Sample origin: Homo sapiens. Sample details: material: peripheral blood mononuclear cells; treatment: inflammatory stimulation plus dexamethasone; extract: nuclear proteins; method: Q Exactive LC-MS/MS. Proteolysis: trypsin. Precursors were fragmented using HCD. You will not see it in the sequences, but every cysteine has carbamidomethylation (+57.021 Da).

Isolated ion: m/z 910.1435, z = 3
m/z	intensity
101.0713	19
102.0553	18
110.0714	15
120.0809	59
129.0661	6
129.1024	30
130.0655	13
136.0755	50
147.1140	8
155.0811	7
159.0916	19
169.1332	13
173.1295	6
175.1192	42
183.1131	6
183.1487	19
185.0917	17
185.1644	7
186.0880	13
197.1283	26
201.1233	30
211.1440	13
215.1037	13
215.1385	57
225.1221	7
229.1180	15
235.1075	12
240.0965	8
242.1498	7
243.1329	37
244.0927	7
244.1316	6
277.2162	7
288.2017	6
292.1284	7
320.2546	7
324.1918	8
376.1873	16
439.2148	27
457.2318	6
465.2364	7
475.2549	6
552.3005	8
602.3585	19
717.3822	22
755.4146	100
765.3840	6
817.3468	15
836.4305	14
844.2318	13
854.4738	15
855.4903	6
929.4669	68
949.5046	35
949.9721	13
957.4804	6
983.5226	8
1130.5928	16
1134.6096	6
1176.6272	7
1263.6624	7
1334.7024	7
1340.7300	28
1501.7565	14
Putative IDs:
1. ELVDIFVVGQQCPLFEVPGPNSKR, very likely
PTMs: only the fixed ones | Elemental formula: C123H194N32O36S | Calculated monoisotopic mass: 2727.4054 Da | Explained intensity: 58% | Neutral mass: 2727.409 Da
Matched peaks:
101.0713	19	imm Q
102.0553	18	a1
110.0714	15	?
120.0809	59	imm F
129.0661	6	?
129.1024	30	?
130.0655	13	?
136.0755	50	?
147.1140	8	?
155.0811	7	internal-PG
159.0916	19	?
169.1332	13	internal-VP-CO
173.1295	6	?
175.1192	42	y1
183.1131	6	?
183.1487	19	internal-PL-CO
185.0917	17	?
185.1644	7	?
186.0880	13	internal-GQ
197.1283	26	internal-VP
201.1233	30	internal-DI-CO
211.1440	13	internal-PL
215.1037	13	internal-VD
215.1385	57	a2
225.1221	7	b2-H2O
229.1180	15	internal-DI
235.1075	12	?
240.0965	8	?
242.1498	7	?
243.1329	37	b2
244.0927	7	?
244.1316	6	y4-NH3²⁺
277.2162	7	?
288.2017	6	?
292.1284	7	?
320.2546	7	?
324.1918	8	b3-H2O
376.1873	16	internal-DIF
439.2148	27	b4-H2O
457.2318	6	b4
465.2364	7	?
475.2549	6	internal-VDIF
552.3005	8	b5-H2O
602.3585	19	?
717.3822	22	b6
755.4146	100	y7
765.3840	6	?
817.3468	15	?
836.4305	14	?
844.2318	13	?
854.4738	15	y8
855.4903	6	?
929.4669	68	?
949.5046	35	?
949.9721	13	?
957.4804	6	?
983.5226	8	y9
1130.5928	16	y10
1134.6096	6	?
1176.6272	7	?
1263.6624	7	?
1334.7024	7	?
1340.7300	28	y12
1501.7565	14	?